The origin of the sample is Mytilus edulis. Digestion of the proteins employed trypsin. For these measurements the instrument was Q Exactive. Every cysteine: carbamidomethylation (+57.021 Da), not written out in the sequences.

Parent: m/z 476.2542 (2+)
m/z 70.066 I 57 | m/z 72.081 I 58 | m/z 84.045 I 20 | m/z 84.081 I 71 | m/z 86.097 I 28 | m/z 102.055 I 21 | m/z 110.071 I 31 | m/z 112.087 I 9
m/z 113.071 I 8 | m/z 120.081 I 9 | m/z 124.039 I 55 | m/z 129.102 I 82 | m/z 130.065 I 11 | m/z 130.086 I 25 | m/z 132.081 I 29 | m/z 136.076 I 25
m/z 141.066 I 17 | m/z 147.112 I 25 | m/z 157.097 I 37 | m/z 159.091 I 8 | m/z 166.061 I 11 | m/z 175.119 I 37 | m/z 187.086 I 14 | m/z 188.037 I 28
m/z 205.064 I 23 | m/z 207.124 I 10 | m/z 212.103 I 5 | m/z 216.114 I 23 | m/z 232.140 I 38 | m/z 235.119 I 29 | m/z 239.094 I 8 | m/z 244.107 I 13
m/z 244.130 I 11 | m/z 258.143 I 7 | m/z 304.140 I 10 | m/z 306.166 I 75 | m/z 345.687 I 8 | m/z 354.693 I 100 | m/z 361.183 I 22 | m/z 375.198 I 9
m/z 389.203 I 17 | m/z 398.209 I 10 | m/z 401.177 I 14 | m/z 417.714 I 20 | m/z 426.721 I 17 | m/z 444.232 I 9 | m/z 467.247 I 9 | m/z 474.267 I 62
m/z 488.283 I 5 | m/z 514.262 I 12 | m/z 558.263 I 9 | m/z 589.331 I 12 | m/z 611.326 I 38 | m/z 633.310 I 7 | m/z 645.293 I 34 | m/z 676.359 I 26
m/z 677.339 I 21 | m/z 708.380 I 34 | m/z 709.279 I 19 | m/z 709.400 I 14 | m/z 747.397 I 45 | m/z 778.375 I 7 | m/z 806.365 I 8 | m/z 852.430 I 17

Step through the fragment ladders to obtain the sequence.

The neutral mass calculated from the precursor m/z 476.2542 and charge 2+ is 950.494 Da.

Start at 19.018 (water plus a proton) and follow the y series from the C-terminus:
y1 175.119: +156.101 = R
y2 232.140: +57.021 = G
y3 361.183: +129.043 = E
y4 474.267: +113.084 = L/I
y5 611.326: +137.059 = H
y6 708.380: +97.054 = P
y8 852.430: +144.050 = a mass that would fit G + S
Intact peptide (MH+) less the final y ion: 99.07 = V

Reading from the N-terminal end, the b series starts at a proton (1.007):
b 157.097: +156.090 = a mass that would fit R, or G + V
b 244.130: +87.033 = S

From b 157.097, y 852.430 and the neutral mass: 57.02 = G

Record: peptide VGSPHLEGR, matched; mass 950.493 Da, calculated. Caveat: nothing in these steps tells L from I.

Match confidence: almost certain
Explained peaks:
175.119 y1 +R
232.140 y2 +G
361.183 y3 +E
474.267 y4 +L
611.326 y5 +H
306.166 y5(2+)
708.380 y6 +P
354.693 y6(2+)
398.209 y7(2+) +S
852.430 y8 +G
426.721 y8(2+)
157.097 b2 +VG
244.130 b3 +S
345.687 y6-H2O(2+)
417.714 y8-H2O(2+)
129.102 a2
467.247 precursor-H2O(2+)
207.124 int PH-CO
235.119 int PH
70.066 immonium P
72.081 immonium V
84.045 immonium E-H2O
86.097 immonium L/I
102.055 immonium E
110.071 immonium H
112.087 immonium R-NH3